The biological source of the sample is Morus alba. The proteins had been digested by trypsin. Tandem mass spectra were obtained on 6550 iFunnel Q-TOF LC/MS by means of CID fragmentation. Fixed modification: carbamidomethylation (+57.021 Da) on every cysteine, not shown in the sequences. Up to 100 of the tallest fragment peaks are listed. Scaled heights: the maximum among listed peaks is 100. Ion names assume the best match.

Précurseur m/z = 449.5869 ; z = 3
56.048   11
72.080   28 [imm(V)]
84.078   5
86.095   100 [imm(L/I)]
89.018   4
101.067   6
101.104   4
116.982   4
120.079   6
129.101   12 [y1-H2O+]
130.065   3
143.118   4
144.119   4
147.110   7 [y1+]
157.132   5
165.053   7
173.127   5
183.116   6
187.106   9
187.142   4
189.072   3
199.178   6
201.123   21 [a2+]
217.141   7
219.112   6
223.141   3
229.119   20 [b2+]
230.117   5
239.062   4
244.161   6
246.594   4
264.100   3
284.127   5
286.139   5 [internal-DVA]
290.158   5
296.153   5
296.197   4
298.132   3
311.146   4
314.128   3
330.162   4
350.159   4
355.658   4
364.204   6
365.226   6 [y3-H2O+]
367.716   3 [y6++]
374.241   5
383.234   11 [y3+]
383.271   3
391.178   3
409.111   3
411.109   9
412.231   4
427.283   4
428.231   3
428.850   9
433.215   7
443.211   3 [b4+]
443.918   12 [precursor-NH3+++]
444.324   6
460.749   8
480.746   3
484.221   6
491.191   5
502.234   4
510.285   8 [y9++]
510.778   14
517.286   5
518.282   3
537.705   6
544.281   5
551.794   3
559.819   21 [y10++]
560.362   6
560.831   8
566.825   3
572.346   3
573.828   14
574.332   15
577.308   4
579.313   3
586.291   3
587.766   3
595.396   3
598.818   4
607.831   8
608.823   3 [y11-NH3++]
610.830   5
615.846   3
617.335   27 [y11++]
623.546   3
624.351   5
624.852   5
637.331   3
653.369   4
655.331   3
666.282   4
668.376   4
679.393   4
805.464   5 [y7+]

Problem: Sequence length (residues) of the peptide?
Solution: 12 residues in total.

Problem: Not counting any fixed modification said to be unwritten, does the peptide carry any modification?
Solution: No, nothing to report.

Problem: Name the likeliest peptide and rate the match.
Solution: {"LDVDVATHIHVK": 0.99}